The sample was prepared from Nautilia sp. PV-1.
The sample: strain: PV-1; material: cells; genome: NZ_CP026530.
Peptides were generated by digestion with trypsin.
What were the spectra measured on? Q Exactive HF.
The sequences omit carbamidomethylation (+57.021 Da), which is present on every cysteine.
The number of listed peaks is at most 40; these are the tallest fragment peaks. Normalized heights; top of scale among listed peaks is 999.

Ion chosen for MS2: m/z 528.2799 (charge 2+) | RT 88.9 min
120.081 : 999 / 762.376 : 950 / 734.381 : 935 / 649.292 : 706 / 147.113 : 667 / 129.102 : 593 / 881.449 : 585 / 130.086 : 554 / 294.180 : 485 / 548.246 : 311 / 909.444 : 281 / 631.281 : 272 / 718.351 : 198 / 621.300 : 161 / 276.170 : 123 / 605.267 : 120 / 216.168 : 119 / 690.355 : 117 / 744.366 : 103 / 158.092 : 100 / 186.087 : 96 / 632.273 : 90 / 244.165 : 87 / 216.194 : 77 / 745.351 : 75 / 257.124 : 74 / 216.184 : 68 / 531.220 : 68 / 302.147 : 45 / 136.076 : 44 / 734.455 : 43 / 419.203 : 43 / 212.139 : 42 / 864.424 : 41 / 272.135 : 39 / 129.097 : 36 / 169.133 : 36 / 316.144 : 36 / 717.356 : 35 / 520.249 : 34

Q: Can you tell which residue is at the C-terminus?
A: K (lysine).

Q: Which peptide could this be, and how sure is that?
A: RDFETLFK
ID confidence: 99%

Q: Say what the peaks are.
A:
120.08 → F immonium
129.10 → y1-H2O
130.09 → y1-NH3
147.11 → y1
272.14 → b2
276.17 → y2-H2O
294.18 → y2
316.14 → b5-H2O++
419.20 → b3
520.25 → a4
531.22 → b4-NH3
548.25 → b4
621.30 → a5
631.28 → b5-H2O
649.29 → b5
734.38 → a6
744.37 → b6-H2O
745.35 → b6-NH3
762.38 → b6
881.45 → a7
909.44 → b7

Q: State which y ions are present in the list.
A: y1 and y2.

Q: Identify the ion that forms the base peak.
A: mz=120.081; ion=F immonium; description=the immonium ion of phenylalanine